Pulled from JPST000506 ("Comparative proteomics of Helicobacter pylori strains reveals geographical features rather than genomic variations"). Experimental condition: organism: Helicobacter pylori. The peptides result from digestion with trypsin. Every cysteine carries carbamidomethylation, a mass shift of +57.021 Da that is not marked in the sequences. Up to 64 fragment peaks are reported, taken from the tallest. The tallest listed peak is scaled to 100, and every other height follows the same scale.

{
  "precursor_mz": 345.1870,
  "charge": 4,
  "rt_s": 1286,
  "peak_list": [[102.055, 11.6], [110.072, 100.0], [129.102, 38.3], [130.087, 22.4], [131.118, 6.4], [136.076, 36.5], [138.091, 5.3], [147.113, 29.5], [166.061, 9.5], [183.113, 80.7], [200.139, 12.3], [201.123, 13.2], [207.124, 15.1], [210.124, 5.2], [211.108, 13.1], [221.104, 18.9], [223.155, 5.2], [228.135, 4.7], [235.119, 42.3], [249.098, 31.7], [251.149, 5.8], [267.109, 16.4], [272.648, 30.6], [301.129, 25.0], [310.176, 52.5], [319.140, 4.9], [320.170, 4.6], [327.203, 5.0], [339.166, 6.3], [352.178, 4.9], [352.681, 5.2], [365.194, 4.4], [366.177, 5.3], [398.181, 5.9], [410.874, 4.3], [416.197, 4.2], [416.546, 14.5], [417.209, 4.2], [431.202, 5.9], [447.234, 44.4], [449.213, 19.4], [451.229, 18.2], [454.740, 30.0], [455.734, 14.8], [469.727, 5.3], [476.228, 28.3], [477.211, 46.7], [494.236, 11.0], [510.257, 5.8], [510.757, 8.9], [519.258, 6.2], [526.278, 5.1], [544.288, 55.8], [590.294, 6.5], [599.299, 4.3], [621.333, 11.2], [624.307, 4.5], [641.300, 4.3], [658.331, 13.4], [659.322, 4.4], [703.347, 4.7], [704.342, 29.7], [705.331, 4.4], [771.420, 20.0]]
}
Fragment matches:
147.113: y_1+ +K
310.176: y_2+ +Y
447.234: y_3+ +H
544.288: y_4+ +P
272.648: y_4++
658.331: y_5+ +N
771.420: y_6+ +L
454.740: y_7++ +H
519.258: y_8++ +E
129.102: y_1-H2O+
130.087: y_1-NH3+
526.278: y_4-H2O+
641.300: y_5-NH3+
510.257: y_8-H2O++
624.307: y_10-NH3++
590.294: b_5-NH3+
200.139: internal-QV-CO
207.124: internal-PH-CO
223.155: internal-HL-CO
228.135: internal-QV
235.119: internal-PH
249.098: internal-EH-H2O
251.149: internal-HL
267.109: internal-EH
301.129: internal-HY
365.194: internal-HLN
366.177: internal-VEH
398.181: internal-PHY
494.236: internal-QVEH
102.055: imm E
110.072: imm H
136.076: imm Y
Suggested sequence: IQVEHLNPHYK
Assignment confidence: 99%
Molecular formula: C63H96N18O17
Monoisotopic mass: 1376.7201 Da
Mass error: -0.9 ppm
Backbone bonds with an ion: 8 of 10
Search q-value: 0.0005
Protein match: Ribonuclease J (rnj, P56185)
Organism: Helicobacter pylori
Residues the ladder does not order: I1-V3